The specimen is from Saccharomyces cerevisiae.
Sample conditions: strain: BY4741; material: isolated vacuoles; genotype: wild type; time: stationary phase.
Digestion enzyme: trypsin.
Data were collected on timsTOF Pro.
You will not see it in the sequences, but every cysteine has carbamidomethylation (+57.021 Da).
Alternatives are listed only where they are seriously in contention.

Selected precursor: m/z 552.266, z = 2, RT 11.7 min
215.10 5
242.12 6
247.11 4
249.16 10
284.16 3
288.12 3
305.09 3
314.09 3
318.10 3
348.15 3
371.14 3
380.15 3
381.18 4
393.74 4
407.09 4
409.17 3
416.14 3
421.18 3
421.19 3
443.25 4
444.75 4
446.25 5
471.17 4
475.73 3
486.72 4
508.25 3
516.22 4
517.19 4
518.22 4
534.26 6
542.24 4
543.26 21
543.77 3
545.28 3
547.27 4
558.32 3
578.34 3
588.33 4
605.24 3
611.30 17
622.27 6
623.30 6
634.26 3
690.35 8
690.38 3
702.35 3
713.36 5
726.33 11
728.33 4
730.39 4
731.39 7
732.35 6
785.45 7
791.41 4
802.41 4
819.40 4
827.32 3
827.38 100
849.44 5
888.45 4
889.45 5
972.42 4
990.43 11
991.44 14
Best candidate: LYTDESTFK, 99%
Formula: C50H74N10O18
Share of listed intensity explained: 45%
Backbone bonds with an ion: 5 of 8
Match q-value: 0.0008
Protein: Sterol 3-beta-glucosyltransferase (ATG26, Q06321)
Location: 307-315
Organism: Saccharomyces cerevisiae
Observed mass: 1102.517 Da
Order not fixed by the main ion series: S6-K9
Labelled peaks: 249.16 (a2+); 380.15 (internal-YTD); 486.72 (y8-H2O++); 543.26 (prec-H2O++); 611.30 (y5+); 622.27 (b5+); 726.33 (y6+); 827.38 (y7+); 972.42 (y8-H2O+); 990.43 (y8+)